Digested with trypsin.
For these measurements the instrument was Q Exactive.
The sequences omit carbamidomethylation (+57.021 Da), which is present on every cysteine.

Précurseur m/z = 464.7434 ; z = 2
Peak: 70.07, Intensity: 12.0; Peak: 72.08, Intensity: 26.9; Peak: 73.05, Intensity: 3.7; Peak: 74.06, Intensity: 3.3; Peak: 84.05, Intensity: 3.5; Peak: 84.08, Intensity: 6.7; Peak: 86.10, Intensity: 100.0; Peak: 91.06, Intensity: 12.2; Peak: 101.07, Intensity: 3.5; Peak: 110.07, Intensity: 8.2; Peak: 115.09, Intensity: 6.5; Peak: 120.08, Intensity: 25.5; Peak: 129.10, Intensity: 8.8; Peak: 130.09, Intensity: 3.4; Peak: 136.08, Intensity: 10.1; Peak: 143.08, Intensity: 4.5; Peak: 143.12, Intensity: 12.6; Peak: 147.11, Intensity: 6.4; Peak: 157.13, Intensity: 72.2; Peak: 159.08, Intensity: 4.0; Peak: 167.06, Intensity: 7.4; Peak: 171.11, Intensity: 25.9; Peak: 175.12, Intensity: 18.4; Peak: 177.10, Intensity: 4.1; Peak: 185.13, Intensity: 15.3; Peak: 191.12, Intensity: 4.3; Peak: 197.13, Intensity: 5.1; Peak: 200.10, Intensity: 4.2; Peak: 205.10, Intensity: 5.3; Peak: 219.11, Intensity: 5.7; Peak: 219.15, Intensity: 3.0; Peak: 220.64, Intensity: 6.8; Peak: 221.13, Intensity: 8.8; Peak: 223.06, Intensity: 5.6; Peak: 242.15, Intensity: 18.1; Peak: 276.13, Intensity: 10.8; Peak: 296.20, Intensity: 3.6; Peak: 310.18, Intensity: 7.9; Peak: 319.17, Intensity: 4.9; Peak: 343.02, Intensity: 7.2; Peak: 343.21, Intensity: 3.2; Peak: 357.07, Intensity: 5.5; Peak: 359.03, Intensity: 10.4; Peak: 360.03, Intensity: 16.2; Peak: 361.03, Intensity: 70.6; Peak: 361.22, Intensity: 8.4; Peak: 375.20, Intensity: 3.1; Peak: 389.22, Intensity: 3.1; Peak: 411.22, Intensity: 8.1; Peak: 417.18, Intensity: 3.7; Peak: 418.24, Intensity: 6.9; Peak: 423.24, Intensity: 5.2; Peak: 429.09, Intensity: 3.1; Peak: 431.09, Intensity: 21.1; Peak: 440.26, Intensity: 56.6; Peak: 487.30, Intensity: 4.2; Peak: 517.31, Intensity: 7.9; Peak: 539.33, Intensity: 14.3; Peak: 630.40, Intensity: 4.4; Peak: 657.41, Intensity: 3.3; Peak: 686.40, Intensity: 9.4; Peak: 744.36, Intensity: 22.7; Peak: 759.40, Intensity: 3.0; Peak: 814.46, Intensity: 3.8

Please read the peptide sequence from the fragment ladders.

Precursor record: m/z 464.7434 | charge 2+ | neutral mass 927.472 Da.

Take water plus a proton (19.018) as the start and read the y series from the C-terminus:
y1 147.11: +128.09 = K
y2 310.18: +163.07 = Y
y3 411.22: +101.04 = T
y(n) 744.36: +333.14 = possibly F + W (order not shown)
Taking the last y ion from MH+ leaves 184.12 = possibly A + L/I (order not shown)

b ladder as read from the N-terminus, with a proton (1.007) as the base:
b2 185.13: +184.12 = possibly A + L/I (order not shown)
b3 242.15: +57.02 = G
b4 389.22: +147.07 = F

Joining the ladders at b 389.22 and y 411.22: 129.05 = E

Together the steps give (184.12 Da)GFETYK, with each open stretch written as its mass.

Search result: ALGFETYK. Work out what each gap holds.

184.12 Da is AL, whose residues add up to 184.121.
Its calculated mass is 927.470 Da, and the precursor gives 927.472.

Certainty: 99%
Ions assigned: 74.06: immonium T, 84.05: immonium E-H2O, 84.08: immonium K-NH3, 86.10: immonium L/I, 120.08: immonium F, 129.10: y1-H2O, 130.09: y1-NH3, 136.08: immonium Y, 147.11: y1, 157.13: a2, 185.13: b2, 242.15: b3, 310.18: y2, 361.22: a4, 389.22: b4, 411.22: y3, 744.36: y6
Probable co-eluting peptide: LGAFVPPAR/2 at m/z 464.27, with 171.11: b2, 175.12: y1, 343.21: y3, 440.26: y4, 539.33: y5, 686.40: y6, 814.46: y8